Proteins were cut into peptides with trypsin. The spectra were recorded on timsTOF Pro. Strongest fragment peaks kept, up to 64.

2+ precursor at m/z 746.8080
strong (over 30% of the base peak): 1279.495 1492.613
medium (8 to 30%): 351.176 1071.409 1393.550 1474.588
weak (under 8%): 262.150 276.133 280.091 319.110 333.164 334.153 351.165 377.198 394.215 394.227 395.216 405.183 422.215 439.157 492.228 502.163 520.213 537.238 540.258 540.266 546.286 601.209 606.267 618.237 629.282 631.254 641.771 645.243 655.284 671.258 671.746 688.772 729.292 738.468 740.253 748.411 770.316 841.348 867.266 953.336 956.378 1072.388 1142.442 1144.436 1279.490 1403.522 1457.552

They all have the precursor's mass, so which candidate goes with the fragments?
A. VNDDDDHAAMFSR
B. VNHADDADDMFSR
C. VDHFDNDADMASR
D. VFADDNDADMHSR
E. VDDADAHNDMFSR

VNHADDADDMFSR (B).

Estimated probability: 99%
Identified fragments: 262.15 = y2 | 333.16 = b3-H2O | 334.15 = b3-NH3 | 351.18 = b3 | 405.18 = b4-NH3 | 422.22 = b4 | 439.16 = internal HADD | 520.21 = b5-NH3 | 537.24 = b5 | 540.26 = y4 | 631.25 = y11-H2O++ | 655.28 = y5 | 688.77 = y12-NH3++ | 770.32 = y6 | 841.35 = y7 | 956.38 = y8 | 1071.41 = y9 | 1142.44 = y10 | 1279.50 = y11 | 1393.55 = y12 | 1492.61 = p